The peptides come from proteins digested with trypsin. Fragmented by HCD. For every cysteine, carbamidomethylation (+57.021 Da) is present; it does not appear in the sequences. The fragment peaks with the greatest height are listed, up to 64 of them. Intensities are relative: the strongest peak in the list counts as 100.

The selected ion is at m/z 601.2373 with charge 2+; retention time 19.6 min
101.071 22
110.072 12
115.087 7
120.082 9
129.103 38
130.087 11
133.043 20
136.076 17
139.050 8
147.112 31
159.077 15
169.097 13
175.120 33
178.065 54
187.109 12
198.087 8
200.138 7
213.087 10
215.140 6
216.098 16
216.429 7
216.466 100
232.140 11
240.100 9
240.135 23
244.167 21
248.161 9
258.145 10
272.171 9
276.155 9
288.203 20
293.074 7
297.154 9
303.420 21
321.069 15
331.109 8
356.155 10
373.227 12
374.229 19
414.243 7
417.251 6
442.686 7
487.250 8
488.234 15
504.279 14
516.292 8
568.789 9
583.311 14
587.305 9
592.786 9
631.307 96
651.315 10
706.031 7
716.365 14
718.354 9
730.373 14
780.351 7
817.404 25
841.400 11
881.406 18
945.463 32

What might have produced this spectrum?
CCTEM[+15.9949]SELR [99%]

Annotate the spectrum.
a1 (133.043), y1 (175.120), y2 (288.203), a2 (293.074), b2 (321.069), y3 (417.251), y4-NH3 (487.250), y4 (504.279), y5 (651.315), y6-CH4SO (716.365), y6 (780.351), y7-CH4SO (817.404), y7 (881.406)

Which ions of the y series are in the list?
y1, y2, y3, y4, y5, y6 and y7.

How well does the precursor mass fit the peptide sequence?
From the calculated m/z, 601.2359, an error of +2.3 ppm follows.

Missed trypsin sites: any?
Missed sites: 0.